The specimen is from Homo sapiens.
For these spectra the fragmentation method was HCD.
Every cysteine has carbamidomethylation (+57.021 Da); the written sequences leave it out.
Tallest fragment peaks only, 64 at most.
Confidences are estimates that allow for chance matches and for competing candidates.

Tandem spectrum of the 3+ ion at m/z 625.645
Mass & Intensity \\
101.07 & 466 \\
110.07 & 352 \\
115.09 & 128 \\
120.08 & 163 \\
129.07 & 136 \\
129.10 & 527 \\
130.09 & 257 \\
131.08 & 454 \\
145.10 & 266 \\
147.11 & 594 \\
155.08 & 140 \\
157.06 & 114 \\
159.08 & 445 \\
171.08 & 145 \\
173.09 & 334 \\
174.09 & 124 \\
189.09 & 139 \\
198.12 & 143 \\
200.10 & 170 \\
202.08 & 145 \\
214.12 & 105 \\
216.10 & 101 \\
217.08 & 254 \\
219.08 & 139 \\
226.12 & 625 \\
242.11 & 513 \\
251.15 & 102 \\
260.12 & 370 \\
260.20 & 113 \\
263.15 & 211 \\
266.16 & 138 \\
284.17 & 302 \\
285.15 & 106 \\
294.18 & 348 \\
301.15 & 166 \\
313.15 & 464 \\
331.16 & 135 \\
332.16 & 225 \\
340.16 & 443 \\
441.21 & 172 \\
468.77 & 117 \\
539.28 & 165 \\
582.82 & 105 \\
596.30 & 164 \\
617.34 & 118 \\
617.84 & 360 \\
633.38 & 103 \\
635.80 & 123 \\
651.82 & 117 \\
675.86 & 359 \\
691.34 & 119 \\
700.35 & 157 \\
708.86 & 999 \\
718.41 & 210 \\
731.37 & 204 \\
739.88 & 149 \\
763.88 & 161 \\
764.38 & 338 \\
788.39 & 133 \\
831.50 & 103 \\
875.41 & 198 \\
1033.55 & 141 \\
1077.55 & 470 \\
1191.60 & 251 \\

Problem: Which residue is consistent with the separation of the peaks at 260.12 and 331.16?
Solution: Delta = 71.04; match: alanine (A) (residue mass 71.04).

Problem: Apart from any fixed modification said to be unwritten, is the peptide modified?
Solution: No, none to report.

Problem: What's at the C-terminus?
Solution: Lysine [K].

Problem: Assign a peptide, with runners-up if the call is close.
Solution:
#1 SATAQPQNPDMTHVIHK	0.99

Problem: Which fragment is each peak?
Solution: 147.11 -> y1; 284.17 -> y2; 633.38 -> y5; 1077.55 -> y9; 539.28 -> y9^2; 1191.60 -> y10; 596.30 -> y10^2; 708.86 -> y12^2; 159.08 -> b2; 260.12 -> b3; 331.16 -> b4; 129.10 -> y1-H2O; 130.09 -> y1-NH3; 266.16 -> y2-H2O; 651.82 -> y11-NH3^2; 700.35 -> y12-NH3^2; 763.88 -> y13-H2O^2; 764.38 -> y13-NH3^2; 242.11 -> b3-H2O; 313.15 -> b4-H2O; 441.21 -> b5-H2O; 131.08 -> a2; 145.10 -> AT-CO internal; 155.08 -> AT-H2O internal; 173.09 -> AT internal; 198.12 -> QP-CO internal; 200.10 -> AQ internal; 226.12 -> QP internal; 251.15 -> IH internal; 301.15 -> TAQ internal; 340.16 -> PQN internal; 101.07 -> imm Q; 110.07 -> imm H

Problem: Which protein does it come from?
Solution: Endoplasmic reticulum-Golgi intermediate compartment protein 1 (ERGIC1, Q969X5), residues 136 to 152.

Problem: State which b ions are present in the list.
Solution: b2, b3 and b4.